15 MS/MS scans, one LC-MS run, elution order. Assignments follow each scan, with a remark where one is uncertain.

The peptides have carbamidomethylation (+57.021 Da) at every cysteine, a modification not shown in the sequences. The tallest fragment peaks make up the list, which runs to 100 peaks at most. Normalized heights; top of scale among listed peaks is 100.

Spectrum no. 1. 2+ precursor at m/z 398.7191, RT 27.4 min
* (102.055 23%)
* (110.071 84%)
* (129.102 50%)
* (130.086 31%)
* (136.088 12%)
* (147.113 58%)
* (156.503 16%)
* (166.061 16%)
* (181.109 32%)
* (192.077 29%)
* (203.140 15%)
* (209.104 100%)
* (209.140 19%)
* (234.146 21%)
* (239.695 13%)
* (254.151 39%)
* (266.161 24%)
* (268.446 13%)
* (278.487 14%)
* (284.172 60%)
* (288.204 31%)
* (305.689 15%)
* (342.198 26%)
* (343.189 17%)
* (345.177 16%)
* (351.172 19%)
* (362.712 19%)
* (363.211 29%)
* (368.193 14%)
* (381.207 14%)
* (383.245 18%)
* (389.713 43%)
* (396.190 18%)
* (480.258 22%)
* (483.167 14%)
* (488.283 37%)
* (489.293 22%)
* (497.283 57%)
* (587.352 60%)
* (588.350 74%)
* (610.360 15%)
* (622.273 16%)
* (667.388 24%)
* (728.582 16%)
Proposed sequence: EGINVHK
Confidence: 0.98
Lower-ranked matches: -
Cleavages seen: 6 of 6 | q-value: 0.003 | Taxon: Saccharomyces cerevisiae
Peak identities:
mz,ion
102.055,a1
110.071,imm(H)
129.102,y1-H2O
130.086,y1-NH3
147.113,y1
266.161,y2-H2O
284.172,y2
305.689,y5^2+
383.245,y3
389.713,precursor-H2O^2+
396.190,b4-H2O
480.258,y4-NH3
497.283,y4
610.360,y5
667.388,y6

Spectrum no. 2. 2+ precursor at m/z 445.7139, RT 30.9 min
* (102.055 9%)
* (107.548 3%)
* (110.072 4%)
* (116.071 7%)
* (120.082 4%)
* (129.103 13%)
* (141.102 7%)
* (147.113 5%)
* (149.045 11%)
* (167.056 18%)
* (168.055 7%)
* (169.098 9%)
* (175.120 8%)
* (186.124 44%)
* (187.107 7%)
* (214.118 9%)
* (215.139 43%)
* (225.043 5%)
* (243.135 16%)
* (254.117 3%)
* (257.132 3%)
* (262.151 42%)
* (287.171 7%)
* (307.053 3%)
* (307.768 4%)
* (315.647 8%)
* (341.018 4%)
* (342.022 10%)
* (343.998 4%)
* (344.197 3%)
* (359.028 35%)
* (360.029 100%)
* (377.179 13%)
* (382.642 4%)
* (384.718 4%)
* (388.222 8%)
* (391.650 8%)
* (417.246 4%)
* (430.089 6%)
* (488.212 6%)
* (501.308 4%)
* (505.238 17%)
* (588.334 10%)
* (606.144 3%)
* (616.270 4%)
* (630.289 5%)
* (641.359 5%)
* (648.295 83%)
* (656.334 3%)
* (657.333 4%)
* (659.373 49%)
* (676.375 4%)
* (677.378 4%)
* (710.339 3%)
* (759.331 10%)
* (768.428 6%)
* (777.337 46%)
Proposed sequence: unidentified

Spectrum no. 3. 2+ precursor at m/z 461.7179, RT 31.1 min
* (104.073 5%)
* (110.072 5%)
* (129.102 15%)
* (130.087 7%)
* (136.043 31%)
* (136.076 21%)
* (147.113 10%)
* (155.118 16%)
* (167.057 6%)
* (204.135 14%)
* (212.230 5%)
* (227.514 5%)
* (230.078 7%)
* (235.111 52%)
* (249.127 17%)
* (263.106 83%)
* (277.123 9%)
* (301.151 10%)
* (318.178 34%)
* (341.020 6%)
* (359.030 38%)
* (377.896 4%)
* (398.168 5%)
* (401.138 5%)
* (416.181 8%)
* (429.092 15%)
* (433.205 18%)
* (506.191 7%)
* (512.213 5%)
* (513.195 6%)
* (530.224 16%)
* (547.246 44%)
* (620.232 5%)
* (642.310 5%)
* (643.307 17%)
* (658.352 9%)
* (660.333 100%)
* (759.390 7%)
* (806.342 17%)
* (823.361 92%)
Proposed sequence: no reliable match

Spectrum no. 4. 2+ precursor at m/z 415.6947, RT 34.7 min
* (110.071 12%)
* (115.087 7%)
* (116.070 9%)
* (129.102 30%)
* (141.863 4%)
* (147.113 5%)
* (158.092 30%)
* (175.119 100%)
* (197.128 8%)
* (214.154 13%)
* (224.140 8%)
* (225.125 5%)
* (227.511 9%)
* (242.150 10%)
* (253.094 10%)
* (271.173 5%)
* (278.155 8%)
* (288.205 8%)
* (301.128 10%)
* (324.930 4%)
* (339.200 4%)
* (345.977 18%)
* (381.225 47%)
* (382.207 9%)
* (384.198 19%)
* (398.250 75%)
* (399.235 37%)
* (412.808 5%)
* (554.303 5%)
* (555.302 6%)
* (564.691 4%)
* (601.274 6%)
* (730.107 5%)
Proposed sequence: no peptide assigned

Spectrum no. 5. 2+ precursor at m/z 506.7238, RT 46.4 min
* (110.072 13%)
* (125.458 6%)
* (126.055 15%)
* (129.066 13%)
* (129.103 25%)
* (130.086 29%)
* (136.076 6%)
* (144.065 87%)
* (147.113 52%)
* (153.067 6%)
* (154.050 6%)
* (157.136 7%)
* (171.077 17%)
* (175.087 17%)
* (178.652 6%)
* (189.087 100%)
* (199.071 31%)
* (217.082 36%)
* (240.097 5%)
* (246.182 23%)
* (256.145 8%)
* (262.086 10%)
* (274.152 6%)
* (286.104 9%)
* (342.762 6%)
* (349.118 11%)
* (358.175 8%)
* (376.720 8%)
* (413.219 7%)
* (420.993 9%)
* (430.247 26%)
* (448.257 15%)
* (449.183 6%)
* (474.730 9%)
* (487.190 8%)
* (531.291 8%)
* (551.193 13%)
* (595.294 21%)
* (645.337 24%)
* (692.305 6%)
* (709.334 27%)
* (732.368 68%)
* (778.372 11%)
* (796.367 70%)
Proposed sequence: no peptide assigned

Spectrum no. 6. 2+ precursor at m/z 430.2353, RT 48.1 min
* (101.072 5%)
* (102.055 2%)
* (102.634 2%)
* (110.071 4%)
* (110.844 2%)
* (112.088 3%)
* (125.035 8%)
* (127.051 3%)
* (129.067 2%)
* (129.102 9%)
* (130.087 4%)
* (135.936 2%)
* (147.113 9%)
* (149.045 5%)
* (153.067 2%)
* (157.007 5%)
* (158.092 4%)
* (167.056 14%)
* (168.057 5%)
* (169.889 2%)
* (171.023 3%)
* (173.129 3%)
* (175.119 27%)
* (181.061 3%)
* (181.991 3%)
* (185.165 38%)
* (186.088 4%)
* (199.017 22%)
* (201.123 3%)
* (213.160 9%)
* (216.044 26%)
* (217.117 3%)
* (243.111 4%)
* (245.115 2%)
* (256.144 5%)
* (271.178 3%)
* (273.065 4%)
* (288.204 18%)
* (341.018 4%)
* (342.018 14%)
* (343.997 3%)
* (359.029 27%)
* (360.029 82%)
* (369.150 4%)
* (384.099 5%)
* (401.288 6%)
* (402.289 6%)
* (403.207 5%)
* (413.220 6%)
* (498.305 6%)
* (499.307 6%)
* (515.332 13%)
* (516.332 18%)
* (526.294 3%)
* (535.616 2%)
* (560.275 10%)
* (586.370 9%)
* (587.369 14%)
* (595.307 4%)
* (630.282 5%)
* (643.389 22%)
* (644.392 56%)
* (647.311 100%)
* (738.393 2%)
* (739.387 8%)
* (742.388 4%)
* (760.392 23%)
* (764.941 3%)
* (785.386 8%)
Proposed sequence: unknown

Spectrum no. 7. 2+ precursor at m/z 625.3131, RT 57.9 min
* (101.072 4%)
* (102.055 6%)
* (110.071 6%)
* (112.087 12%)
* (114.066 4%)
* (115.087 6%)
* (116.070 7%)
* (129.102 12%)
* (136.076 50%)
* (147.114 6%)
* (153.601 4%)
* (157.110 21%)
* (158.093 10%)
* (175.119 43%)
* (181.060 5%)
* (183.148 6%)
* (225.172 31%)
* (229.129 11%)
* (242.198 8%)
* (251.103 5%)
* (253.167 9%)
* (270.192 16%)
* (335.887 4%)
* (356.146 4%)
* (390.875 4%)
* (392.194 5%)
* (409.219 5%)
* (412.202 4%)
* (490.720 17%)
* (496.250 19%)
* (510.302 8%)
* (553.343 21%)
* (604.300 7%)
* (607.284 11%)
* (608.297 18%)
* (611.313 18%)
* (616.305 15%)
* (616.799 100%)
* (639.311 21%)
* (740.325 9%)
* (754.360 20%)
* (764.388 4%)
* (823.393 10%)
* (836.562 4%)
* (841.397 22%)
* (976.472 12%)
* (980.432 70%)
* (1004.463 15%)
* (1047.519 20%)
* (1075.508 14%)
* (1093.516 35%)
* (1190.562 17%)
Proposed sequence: not identified

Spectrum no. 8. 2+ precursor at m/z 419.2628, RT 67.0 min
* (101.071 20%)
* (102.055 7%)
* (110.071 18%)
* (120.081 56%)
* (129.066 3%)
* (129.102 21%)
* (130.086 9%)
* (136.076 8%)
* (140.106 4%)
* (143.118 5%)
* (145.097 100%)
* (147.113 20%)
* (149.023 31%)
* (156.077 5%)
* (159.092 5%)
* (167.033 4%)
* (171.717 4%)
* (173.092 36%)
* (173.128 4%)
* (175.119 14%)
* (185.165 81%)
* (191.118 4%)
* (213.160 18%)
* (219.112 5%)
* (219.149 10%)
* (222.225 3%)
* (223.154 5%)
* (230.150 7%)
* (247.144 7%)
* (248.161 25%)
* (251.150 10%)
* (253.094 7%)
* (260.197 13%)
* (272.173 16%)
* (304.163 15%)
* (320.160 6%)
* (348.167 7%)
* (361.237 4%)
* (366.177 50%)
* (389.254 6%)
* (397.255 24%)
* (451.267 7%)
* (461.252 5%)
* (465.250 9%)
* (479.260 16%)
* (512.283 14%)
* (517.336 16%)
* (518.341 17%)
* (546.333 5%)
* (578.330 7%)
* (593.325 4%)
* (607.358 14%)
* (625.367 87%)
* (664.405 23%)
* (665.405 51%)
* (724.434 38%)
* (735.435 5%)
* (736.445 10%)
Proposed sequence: LVLDHLK
Confidence: 0.95
Lower-ranked matches: -
Cleavages seen: 6 of 6 | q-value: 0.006 | Taxon: Saccharomyces cerevisiae
Peak identities:
mz,ion
110.071,imm(H)
129.102,y1-H2O
130.086,y1-NH3
147.113,y1
185.165,a2
213.160,b2
260.197,y2
366.177,int. LDH
397.255,y3
479.260,int. LDHL
512.283,y4
578.330,b5
607.358,y5-H2O
625.367,y5
724.434,y6

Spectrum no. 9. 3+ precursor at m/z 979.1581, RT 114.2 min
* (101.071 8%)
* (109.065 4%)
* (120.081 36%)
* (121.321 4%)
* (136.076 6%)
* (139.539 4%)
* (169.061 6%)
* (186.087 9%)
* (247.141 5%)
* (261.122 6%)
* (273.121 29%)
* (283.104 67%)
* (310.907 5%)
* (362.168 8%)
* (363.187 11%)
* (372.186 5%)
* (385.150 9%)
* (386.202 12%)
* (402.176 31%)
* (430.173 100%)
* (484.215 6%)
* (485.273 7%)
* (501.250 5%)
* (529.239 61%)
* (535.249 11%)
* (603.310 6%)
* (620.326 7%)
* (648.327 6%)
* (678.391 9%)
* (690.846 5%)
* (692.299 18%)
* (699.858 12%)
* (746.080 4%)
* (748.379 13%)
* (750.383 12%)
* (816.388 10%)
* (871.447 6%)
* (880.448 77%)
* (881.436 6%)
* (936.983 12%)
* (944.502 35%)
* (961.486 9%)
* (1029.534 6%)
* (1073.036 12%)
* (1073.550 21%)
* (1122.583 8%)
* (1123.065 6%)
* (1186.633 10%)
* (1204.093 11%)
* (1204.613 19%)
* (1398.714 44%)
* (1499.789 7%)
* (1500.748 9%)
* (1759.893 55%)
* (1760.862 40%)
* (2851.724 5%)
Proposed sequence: none found

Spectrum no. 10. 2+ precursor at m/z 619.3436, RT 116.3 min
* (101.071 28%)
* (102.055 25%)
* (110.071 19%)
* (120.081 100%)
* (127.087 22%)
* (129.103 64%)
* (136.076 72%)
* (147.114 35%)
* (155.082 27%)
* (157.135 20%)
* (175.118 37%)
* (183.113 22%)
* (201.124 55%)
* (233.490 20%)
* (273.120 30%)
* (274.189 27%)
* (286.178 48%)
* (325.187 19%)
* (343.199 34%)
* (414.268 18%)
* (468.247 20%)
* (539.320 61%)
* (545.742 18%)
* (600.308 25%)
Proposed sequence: not identified

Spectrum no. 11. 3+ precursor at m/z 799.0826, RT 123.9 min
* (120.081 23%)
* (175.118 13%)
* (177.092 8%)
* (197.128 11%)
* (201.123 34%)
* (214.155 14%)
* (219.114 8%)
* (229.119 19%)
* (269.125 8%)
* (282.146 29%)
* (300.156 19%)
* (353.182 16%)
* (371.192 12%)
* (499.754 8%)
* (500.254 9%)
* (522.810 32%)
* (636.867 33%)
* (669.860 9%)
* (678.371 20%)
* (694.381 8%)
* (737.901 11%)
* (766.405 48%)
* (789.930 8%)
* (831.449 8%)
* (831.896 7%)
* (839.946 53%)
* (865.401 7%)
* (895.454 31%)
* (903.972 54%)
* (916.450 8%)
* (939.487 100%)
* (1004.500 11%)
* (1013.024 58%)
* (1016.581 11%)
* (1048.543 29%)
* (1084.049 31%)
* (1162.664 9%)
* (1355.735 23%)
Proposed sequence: no confident match

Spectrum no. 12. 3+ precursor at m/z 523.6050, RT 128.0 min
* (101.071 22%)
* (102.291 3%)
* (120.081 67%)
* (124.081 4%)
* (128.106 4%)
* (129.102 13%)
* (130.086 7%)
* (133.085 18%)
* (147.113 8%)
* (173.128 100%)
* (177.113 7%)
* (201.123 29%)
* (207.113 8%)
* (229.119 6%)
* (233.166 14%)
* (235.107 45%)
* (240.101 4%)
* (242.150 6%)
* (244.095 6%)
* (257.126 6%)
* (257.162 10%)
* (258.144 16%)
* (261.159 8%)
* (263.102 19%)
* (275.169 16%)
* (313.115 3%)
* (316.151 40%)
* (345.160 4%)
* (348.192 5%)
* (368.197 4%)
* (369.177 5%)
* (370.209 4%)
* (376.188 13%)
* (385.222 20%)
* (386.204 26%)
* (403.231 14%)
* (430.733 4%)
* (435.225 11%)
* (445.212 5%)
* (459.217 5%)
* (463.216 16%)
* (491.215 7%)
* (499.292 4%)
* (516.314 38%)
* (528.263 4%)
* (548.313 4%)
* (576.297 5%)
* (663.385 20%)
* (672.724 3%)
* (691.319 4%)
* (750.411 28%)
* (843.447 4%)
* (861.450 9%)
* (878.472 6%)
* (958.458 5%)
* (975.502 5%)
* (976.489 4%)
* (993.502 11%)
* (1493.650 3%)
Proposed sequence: not identified

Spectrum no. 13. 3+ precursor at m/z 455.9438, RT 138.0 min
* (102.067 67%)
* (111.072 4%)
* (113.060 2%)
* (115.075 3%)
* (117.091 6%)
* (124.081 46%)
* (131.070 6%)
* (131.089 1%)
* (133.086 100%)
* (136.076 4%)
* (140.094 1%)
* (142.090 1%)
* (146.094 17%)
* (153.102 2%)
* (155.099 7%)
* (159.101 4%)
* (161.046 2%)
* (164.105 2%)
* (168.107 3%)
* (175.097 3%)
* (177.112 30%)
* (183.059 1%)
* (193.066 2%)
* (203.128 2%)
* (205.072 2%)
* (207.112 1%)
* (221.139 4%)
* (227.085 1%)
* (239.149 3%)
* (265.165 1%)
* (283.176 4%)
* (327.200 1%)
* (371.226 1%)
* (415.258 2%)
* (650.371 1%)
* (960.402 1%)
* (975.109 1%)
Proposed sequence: no reliable match

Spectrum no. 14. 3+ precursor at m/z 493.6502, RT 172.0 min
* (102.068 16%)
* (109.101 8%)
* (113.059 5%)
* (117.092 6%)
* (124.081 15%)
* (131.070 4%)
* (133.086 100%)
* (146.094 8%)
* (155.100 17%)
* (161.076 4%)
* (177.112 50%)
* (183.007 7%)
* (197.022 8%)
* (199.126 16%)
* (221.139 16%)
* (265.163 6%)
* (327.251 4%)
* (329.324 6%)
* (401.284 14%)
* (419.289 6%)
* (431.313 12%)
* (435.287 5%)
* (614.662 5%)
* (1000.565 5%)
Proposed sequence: unassigned

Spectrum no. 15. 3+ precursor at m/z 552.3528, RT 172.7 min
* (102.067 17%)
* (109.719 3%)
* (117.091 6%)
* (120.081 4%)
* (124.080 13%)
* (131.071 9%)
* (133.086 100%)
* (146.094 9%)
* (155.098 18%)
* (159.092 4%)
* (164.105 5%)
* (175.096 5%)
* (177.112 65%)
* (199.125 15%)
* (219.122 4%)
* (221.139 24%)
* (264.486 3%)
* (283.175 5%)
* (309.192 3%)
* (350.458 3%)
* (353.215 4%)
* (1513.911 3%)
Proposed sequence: no reliable match

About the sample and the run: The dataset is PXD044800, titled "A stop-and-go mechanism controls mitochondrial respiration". The biological material was derived from Saccharomyces cerevisiae. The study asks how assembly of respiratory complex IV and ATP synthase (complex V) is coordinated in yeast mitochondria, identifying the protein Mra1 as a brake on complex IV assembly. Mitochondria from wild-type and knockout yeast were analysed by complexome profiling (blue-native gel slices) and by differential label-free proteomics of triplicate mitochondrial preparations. Sample details: material: mitochondria. Digestion of the proteins employed trypsin. For these measurements the instrument was Orbitrap Exploris 480.